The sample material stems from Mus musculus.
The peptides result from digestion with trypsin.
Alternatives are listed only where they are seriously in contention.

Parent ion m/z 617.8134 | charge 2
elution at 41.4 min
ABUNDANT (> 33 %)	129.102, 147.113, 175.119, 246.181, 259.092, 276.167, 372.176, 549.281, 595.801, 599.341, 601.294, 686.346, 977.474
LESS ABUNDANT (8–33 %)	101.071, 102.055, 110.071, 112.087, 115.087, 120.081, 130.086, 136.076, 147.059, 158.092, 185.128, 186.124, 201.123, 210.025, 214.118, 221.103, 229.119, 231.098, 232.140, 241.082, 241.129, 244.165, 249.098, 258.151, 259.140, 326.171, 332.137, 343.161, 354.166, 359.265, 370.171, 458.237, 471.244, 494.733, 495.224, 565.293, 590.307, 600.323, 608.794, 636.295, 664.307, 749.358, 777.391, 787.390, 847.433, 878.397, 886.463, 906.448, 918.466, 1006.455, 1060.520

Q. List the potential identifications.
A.
* TRAELDTVC[+71.0371]R, strong

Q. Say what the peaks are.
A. 175.12 (y1 +R), 549.28 (y4 +TVC[+71.0371]), 664.31 (y5 +D), 777.39 (y6 +L), 906.45 (y7 +E), 977.47 (y8 +A), 458.24 (b4), 686.35 (b6 +LD), 787.39 (b7 +T), 886.46 (b8 +V), 1060.52 (b9 +C[+71.0371]), 158.09 (y1-NH3), 332.14 (y2-NH3), 241.13 (b2-NH3), 102.06 (Imm-E), 112.09 (Imm-R-NH3)